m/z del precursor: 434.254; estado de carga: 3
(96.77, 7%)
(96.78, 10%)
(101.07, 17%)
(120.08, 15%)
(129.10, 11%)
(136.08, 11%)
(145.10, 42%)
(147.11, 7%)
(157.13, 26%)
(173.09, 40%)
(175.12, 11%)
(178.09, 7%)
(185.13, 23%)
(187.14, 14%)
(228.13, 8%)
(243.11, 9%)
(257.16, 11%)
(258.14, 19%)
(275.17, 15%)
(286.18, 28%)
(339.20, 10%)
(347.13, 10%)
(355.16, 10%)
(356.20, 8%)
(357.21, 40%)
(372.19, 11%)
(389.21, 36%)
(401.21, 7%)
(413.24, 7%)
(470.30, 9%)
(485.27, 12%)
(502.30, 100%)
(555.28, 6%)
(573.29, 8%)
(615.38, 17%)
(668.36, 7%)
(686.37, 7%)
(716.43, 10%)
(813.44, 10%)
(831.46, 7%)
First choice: TAIAIDTILNQK
Confidence: uncertain, 50%
Alternatives: TAIAIDTIINQK - uncertain, 50%
Leucine and isoleucine cannot be told apart here.
Measured neutral mass: 1299.740 Da
Ions assigned for the first candidate: 502.30 -> y_4; 145.10 -> a_2; 173.09 -> b_2; 357.21 -> b_4; 389.21 -> y_3; 286.18 -> b_3; 157.13 -> int. AI-CO; 185.13 -> int. AI; 258.14 -> y_2-NH3; 615.38 -> y_5; 101.07 -> Imm-Q; 275.17 -> y_2; 485.27 -> y_4-NH3; 129.10 -> y_1-H2O; 372.19 -> y_3-NH3; 257.16 -> y_2-H2O; 339.20 -> b_4-H2O; 716.43 -> y_6; 243.11 -> int. NQ; 470.30 -> b_5; 228.13 -> int. LN; 356.20 -> int. LNQ; 668.36 -> b_7-H2O; 831.46 -> y_7; 401.21 -> int. AIDT; 147.11 -> y_1; 686.37 -> b_7; 413.24 -> int. IAID

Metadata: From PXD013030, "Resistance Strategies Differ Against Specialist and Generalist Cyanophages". Conditions of this sample: organism: Synechococcus; treatment: cyanophage infection. Peptides were produced with trypsin as the protease. MS/MS on Q Exactive, fragmentation by HCD.